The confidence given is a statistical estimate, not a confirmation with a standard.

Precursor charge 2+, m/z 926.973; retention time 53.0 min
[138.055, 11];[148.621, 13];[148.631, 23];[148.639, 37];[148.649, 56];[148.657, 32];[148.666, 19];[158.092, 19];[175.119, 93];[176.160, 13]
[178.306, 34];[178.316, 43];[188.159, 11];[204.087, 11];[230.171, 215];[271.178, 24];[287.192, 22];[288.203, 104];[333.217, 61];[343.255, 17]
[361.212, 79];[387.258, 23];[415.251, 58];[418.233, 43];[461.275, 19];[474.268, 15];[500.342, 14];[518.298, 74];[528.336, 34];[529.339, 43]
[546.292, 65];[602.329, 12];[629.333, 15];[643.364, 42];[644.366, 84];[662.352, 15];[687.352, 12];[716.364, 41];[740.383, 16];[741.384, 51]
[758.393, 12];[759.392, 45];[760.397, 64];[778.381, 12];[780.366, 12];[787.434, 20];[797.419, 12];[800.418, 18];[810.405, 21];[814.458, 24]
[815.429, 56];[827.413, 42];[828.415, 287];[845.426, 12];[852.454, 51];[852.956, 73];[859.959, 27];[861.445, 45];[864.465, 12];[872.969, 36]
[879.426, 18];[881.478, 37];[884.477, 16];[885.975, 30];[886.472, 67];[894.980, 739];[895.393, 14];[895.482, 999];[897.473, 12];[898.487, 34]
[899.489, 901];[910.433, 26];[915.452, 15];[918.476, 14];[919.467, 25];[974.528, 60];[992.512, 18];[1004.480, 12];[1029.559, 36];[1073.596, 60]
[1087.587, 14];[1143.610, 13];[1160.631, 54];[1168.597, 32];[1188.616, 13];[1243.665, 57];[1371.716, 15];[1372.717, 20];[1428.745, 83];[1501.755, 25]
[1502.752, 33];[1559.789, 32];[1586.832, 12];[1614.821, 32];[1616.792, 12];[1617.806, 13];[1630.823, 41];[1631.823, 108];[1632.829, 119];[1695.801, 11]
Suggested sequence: [+229.1629]-MGQM[+15.9949]SVLTGTQGEIR (probable, 90%)
Modifications: a TMT 6/10/11-plex tag on the N-terminus and oxidation on M4
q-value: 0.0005
Measured neutral mass: 1851.931 Da
Order not shown by the fragments: G9-T10, G12-E13
Peak identities: y1 175.119; y2 288.203; y4 474.268; y5 602.329; y7 760.397; y8 861.445; y9 974.528; y10 1073.596; y11 1160.631; b1 361.212; b2 418.233; b3 546.292; b5 780.366; b6 879.426; b7 992.512; y1-17 158.092; y2-17 271.178; y11-17 1143.610; y12-64 1243.665; y14-64 1428.745; b4-64 629.333; b5-64 716.364; b6-64 815.429; b8-64 1029.559; b12-64 1372.717; b13-64 1501.755; a1 333.217; a3 518.298; prec-64^2 894.980; intact tag 230.171; prec-64^2 isotope 895.482; b13-64 isotope 1502.752

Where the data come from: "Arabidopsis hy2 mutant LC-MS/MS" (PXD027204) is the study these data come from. Material from Arabidopsis thaliana was analysed. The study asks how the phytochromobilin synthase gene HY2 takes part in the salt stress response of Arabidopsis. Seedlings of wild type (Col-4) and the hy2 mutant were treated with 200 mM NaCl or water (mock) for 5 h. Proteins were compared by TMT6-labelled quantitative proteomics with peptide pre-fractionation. Conditions of this sample: strain: Col-4; material: seedlings; genotype: wild type; medium: half-strength Murashige and Skoog, 1% sucrose, agar; fraction: 5. Proteolysis: trypsin. Instrument: Orbitrap Fusion Lumos, HCD.